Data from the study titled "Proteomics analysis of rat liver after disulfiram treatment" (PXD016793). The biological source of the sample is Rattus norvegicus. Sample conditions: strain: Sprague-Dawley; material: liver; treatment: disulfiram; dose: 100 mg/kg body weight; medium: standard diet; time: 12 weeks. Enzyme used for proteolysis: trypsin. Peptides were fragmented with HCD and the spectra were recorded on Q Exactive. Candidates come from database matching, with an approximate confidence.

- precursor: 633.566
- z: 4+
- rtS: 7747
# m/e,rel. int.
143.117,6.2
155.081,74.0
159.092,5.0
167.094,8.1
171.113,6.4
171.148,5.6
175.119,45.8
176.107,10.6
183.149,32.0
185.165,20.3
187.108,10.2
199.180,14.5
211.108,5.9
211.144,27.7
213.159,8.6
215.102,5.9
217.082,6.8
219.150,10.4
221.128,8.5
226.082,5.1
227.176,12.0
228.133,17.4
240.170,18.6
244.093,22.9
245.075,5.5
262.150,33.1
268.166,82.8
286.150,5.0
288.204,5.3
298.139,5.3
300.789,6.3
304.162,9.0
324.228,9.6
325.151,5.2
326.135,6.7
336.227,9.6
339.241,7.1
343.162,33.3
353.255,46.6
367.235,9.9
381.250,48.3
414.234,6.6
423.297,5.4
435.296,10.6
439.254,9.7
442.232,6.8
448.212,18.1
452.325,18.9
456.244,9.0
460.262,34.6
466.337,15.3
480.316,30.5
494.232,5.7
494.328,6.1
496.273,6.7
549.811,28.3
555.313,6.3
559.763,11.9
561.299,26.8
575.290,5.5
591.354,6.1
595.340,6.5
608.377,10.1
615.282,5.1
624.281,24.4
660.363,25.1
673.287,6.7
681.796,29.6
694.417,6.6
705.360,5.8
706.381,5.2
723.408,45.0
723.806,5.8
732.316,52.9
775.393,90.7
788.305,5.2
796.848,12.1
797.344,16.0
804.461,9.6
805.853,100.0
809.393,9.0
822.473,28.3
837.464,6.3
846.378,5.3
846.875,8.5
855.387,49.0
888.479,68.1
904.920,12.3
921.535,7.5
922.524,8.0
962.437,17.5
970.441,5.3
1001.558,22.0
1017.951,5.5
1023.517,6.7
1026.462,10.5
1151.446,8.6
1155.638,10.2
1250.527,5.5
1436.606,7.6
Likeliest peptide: GPLLVQDVVFTDEMAH(cam)FDRER
How sure: 70%
Neutral mass: 2530.235 Da
Ion assignments: 175.119 y1 | 304.162 y2 | 460.262 y3 | 575.290 y4 | 559.763 y8++ | 624.281 y9++ | 681.796 y10++ | 732.316 y11++ | 805.853 y12++ | 855.387 y13++ | 904.920 y14++ | 962.437 y15++ | 1026.462 y16++ | 155.081 b2 | 268.166 b3 | 381.250 b4 | 480.316 b5 | 608.377 b6 | 723.408 b7 | 822.473 b8 | 921.535 b9 | 286.150 y2-H2O | 970.441 y7-NH3 | 615.282 y9-H2O++ | 673.287 y10-NH3++ | 723.806 y11-NH3++ | 796.848 y12-H2O++ | 797.344 y12-NH3++ | 846.378 y13-H2O++ | 846.875 y13-NH3++ | 1017.951 y16-NH3++ | 591.354 b6-NH3 | 706.381 b7-NH3 | 804.461 b8-H2O | 240.170 a3 | 353.255 a4 | 452.325 a5 | 183.149 internal PL-CO | 185.165 internal LV-CO | 187.108 internal DV-CO | 199.180 internal LL-CO | 211.144 internal PL | 213.159 internal LV | 215.102 internal DV | 217.082 internal TD | 227.176 internal LL | 228.133 internal VQ | 244.093 internal QD | 245.075 internal DE | 324.228 internal PLL | 343.162 internal VQD | 423.297 internal PLLV | 442.232 internal VQDV | 456.244 internal LVQD